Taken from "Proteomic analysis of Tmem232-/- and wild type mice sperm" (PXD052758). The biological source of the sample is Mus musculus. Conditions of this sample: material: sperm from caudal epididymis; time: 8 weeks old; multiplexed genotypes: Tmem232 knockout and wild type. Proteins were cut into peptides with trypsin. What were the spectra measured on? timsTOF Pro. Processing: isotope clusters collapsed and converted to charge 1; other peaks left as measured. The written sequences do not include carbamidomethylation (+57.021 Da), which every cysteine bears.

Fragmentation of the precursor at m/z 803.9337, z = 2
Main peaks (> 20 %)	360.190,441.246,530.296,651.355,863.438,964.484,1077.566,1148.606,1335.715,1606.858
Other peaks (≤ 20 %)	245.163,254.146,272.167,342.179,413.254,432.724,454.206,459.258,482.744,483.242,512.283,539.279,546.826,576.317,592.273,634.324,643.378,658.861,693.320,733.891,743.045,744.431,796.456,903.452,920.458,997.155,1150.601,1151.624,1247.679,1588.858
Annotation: 530.296 (y(5)), 1077.566 (b(9)), 441.246 (y(4)-H2O), 1148.606 (b(10)), 459.258 (y(4)), 920.458 (y(8)), 512.283 (y(5)-H2O)
Ranked matches:
* AARLKFDFQAQSPK (prob. 25%)
* LTSRALGM[+15.9949]FFKYR isolated at M+1 (prob. 20%)
The fragments do not clearly separate these candidates.